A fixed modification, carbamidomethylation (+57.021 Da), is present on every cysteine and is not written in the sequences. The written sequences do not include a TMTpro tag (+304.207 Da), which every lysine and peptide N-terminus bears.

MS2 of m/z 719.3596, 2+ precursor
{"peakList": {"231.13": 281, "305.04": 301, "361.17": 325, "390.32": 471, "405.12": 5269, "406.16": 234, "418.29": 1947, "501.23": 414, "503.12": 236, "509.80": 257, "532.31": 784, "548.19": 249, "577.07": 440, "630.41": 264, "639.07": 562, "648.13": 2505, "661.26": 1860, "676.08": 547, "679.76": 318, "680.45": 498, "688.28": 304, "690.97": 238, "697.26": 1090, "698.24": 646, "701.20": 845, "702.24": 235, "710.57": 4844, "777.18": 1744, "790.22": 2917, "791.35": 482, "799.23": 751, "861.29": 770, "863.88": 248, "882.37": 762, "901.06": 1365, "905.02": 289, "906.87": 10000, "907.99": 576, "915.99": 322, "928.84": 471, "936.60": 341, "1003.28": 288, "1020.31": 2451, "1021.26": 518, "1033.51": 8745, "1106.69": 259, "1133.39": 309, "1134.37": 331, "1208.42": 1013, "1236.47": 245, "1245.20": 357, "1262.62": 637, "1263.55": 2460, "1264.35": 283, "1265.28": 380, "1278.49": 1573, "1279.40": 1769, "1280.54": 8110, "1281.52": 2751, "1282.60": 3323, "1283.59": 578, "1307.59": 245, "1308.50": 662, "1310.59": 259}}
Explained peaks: 405.12 (y_3+), 577.07 (y_5+), 648.13 (y_6+), 777.18 (y_7+), 1020.31 (y_9+), 418.29 (b_1+), 532.31 (b_2+), 661.26 (b_3+), 790.22 (b_4+), 861.29 (b_5+), 1033.51 (b_7+), 1134.37 (b_8+), 1263.55 (b_9+), 503.12 (y_4-NH3+), 1003.28 (y_9-NH3+), 390.32 (a_1+), 710.57 (precursor-H2O++), 406.16 (y_3+ M+1), 791.35 (b_4+ M+1), 1021.26 (y_9+ M+1)
Shortlist:
* INEEAGDTER [99%]
PTMs: only the fixed ones; Formula: C52[13C]7H97N15[15N]2O24; Monoisotopic mass: 1436.7068 Da; Precursor mass error: -1.5 ppm; Backbone bonds with an ion: 8 of 9; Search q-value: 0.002; From protein: Unconventional myosin-XVIIIb (MYO18B, Q8IUG5); Neutral mass: 1436.705 Da; Order not shown by the fragments: G6-D7

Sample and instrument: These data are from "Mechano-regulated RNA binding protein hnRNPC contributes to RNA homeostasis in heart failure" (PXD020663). organism=Homo sapiens. Peptides were generated by digestion with trypsin. MS instrument: Orbitrap Fusion Lumos | fragmentation: CID. Expect fragment mass errors of up to 0.5 m/z.